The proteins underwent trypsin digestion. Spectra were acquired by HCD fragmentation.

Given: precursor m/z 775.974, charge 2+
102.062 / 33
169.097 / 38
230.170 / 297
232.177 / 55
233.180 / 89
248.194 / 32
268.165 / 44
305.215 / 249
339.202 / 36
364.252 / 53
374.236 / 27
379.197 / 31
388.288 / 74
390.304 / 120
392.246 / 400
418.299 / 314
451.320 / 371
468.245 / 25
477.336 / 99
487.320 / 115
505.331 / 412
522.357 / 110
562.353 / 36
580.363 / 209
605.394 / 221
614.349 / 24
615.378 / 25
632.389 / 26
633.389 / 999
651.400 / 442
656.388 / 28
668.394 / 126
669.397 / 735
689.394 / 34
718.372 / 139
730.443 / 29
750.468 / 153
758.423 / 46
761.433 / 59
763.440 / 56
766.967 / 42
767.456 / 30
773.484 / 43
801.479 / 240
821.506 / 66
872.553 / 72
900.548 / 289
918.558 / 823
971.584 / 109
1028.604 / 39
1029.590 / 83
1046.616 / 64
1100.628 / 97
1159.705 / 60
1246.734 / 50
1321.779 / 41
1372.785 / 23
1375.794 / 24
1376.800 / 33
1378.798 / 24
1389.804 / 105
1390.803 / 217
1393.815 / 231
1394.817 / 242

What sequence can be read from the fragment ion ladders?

The precursor is at m/z 775.974, its charge is 2+, and its neutral mass is 1549.933 Da.

The y ladder begins at 19.018 (water plus a proton) and is read from the C-terminus:
y1 451.320: +432.302 = K(+304.21)
y2 580.363: +129.043 = E
y3 651.400: +71.037 = A
y4 750.468: +99.068 = V
y5 821.506: +71.038 = A
y6 918.558: +97.052 = P
y7 1046.616: +128.058 = Q
y8 1159.705: +113.089 = L/I
From the final y ion to the whole peptide (MH+): 391.24 = S with the terminal +304.21

b ladder (N-terminus first), start = proton (1.007):
b1 392.246: +391.239 = S with the terminal +304.21
b2 505.331: +113.085 = L/I
b3 633.389: +128.058 = Q
b4 730.443: +97.054 = P
b5 801.479: +71.036 = A
b6 900.548: +99.069 = V
b7 971.584: +71.036 = A
b8 1100.628: +129.044 = E
(MH+ - H2O) less the final b ion: 432.30 = K(+304.21)

Peptide matched to the spectrum: [TMTpro]-SLQPAVAEK[TMTpro], computed mass 1549.932 Da. The ladders do not distinguish L from I.

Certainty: secure, 99%
Ions assigned:
- b(3), 633.389
- y(6), 918.558
- y(3), 651.400
- b(2), 505.331
- b(1), 392.246
- y(1), 451.320
- b(6), 900.548
- whole tag, 305.215
- b(5), 801.479
- a(3), 605.394
- y(2), 580.363
- y(4), 750.468
- b(2)-H2O, 487.320
- b(7), 971.584
- a(2), 477.336
- b(8), 1100.628
- y(7)-NH3, 1029.590
- a(6), 872.553
- y(5), 821.506
- y(7), 1046.616
- y(8), 1159.705
- a(1), 364.252
- PAV internal, 268.165
- a(5), 773.484
- p-H2O^2, 766.967
- y(7)-H2O, 1028.604
- PA internal, 169.097
- y(2)-H2O, 562.353
- LQP internal, 339.202
- p-NH3^2, 767.456
- b(4), 730.443
- b(3)-H2O, 615.378
- PAVAE internal, 468.245